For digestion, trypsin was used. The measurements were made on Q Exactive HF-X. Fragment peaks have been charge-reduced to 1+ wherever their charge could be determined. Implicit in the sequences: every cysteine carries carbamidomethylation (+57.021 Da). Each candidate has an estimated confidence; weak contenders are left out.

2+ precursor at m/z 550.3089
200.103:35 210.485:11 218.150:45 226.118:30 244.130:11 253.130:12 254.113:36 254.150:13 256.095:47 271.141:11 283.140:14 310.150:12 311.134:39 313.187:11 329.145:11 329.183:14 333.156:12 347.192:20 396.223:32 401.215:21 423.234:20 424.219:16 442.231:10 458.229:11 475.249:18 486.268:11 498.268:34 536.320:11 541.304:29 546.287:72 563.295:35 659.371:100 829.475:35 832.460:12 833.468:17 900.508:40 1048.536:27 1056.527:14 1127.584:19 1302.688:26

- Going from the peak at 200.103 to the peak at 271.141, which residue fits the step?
  Taking the difference yields 71.038, in agreement with alanine (A), residue mass 71.037.

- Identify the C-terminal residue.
  Residue: lysine (K).

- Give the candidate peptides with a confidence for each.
  QAAGIIAQEAK - 99%

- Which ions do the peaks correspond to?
  * 200.103 = b2
* 218.150 = y2
* 253.130 = b3-H2O
* 254.113 = b3-NH3
* 271.141 = b3
* 310.150 = b4-H2O
* 311.134 = b4-NH3
* 313.187 = int IAQ
* 329.145 = int AQE
* 329.183 = y3-H2O
* 347.192 = y3
* 423.234 = b5-H2O
* 424.219 = b5-NH3
* 442.231 = int IAQE
* 458.229 = y4-NH3
* 475.249 = y4
* 536.320 = b6-H2O
* 541.304 = p-H2O^2
* 546.287 = y5
* 659.371 = y6
* 829.475 = y8
* 900.508 = y9